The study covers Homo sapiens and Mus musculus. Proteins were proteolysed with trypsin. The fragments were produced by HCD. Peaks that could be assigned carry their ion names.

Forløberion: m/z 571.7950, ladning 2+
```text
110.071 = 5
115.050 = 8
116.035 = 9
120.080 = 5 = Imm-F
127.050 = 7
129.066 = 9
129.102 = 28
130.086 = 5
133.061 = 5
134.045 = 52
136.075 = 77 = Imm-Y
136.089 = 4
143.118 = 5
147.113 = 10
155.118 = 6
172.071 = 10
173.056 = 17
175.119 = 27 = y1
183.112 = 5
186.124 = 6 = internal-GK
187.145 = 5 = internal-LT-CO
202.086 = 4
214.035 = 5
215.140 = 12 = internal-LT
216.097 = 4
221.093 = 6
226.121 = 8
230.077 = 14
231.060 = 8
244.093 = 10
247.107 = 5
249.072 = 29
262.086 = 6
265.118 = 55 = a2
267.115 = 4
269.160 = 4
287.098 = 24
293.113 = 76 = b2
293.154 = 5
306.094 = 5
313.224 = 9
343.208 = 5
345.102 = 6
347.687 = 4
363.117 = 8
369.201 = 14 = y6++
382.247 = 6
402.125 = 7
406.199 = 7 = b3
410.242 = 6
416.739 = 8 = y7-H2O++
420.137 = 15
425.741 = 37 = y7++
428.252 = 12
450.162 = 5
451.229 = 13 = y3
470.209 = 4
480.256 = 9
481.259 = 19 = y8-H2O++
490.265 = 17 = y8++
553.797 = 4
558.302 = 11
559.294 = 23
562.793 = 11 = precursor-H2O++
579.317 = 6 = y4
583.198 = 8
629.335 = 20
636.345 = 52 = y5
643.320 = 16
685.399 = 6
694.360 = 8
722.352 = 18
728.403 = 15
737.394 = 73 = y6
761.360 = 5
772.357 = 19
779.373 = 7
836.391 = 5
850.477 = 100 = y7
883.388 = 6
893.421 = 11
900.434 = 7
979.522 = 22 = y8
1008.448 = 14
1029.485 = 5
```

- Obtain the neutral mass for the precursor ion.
  Evaluating 2 × (m/z − 1.00728) gives 1141.575 Da.

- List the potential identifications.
  YELTGKFER
P(correct): 0.99
Probably mixed in: KLADMYGGGDD (2+, m/z 571.24): y1 = 134.045; y2 = 249.072; y3 = 306.094; b3 = 313.224; y4 = 363.117; y5 = 420.137; b4 = 428.252; b5 = 559.294; y6 = 583.198; b6 = 722.352; b7 = 779.373; b8 = 836.391; b9 = 893.421; b10 = 1008.448